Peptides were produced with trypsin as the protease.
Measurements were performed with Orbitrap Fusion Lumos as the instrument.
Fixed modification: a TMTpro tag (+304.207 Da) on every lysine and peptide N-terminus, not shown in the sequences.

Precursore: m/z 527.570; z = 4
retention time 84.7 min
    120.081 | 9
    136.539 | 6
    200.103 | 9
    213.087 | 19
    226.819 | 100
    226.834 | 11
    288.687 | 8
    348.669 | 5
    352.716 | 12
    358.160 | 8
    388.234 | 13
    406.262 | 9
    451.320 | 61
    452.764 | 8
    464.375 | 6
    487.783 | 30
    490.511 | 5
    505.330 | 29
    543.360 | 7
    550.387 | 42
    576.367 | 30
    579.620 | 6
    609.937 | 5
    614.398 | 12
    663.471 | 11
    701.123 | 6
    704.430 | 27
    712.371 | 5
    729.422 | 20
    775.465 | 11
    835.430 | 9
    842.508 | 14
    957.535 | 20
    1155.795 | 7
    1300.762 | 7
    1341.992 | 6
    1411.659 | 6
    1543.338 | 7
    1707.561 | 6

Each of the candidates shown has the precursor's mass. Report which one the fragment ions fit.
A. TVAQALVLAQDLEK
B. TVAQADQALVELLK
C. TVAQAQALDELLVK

Pick C, TVAQAQALDELLVK. Matching b and y ions: 6 for A, 6 for B and 8 for C.

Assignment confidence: 0.98
Matched peaks: y1 (451.320); y2 (550.387); y3 (663.471); b1 (406.262); b2 (505.330); b3 (576.367); b4 (704.430); b5 (775.465); y13-18^2 (842.508); b7-17 (957.535); AQ internal (200.103); LDE internal (358.160)